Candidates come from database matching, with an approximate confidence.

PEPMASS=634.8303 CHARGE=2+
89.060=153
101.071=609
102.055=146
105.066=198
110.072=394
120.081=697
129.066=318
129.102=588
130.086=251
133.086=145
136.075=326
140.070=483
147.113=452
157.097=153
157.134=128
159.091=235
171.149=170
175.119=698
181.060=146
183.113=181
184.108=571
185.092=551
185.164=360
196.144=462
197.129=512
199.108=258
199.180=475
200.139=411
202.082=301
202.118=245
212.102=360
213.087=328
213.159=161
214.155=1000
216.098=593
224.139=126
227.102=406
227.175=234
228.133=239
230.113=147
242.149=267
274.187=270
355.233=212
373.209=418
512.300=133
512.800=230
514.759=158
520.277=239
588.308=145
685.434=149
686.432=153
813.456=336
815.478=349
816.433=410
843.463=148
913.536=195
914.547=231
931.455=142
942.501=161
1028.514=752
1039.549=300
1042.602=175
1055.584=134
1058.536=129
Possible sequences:
#1 QTPESFAFTLK, strong
Mods: none
Formula: C59H89N13O18
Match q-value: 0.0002
Measured neutral mass: 1267.646 Da
Ion assignments:
89.060=153 [unknown]
101.071=609 [a1]
102.055=146 [imm. E]
105.066=198 [unknown]
110.072=394 [unknown]
120.081=697 [imm. F]
129.066=318 [unknown]
129.102=588 [y1-H2O]
130.086=251 [y1-NH3]
133.086=145 [unknown]
136.075=326 [unknown]
140.070=483 [unknown]
147.113=452 [y1]
157.097=153 [unknown]
157.134=128 [unknown]
159.091=235 [unknown]
171.149=170 [unknown]
175.119=698 [unknown]
181.060=146 [unknown]
183.113=181 [unknown]
184.108=571 [unknown]
185.092=551 [unknown]
185.164=360 [unknown]
196.144=462 [unknown]
197.129=512 [unknown]
199.108=258 [unknown]
199.180=475 [unknown]
200.139=411 [unknown]
202.082=301 [unknown]
202.118=245 [a2]
212.102=360 [b2-H2O]
213.087=328 [b2-NH3]
213.159=161 [unknown]
214.155=1000 [unknown]
216.098=593 [unknown]
224.139=126 [unknown]
227.102=406 [unknown]
227.175=234 [unknown]
228.133=239 [unknown]
230.113=147 [b2]
242.149=267 [unknown]
274.187=270 [unknown]
355.233=212 [unknown]
373.209=418 [unknown]
512.300=133 [unknown]
512.800=230 [unknown]
514.759=158 [unknown]
520.277=239 [y9^2+]
588.308=145 [unknown]
685.434=149 [unknown]
686.432=153 [unknown]
813.456=336 [y7]
815.478=349 [unknown]
816.433=410 [unknown]
843.463=148 [unknown]
913.536=195 [unknown]
914.547=231 [unknown]
931.455=142 [unknown]
942.501=161 [y8]
1028.514=752 [unknown]
1039.549=300 [y9]
1042.602=175 [unknown]
1055.584=134 [unknown]
1058.536=129 [unknown]

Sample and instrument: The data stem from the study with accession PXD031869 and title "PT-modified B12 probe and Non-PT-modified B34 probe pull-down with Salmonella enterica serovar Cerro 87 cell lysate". Organism(s): Salmonella enterica subsp. enterica serovar Cerro. Experimental condition: strain: Cerro 87; material: cell lysate pull-down; medium: LB; treatment: PT-modified DNA probe B12 pull-down. Digestion enzyme: trypsin. The instrument used was Q Exactive.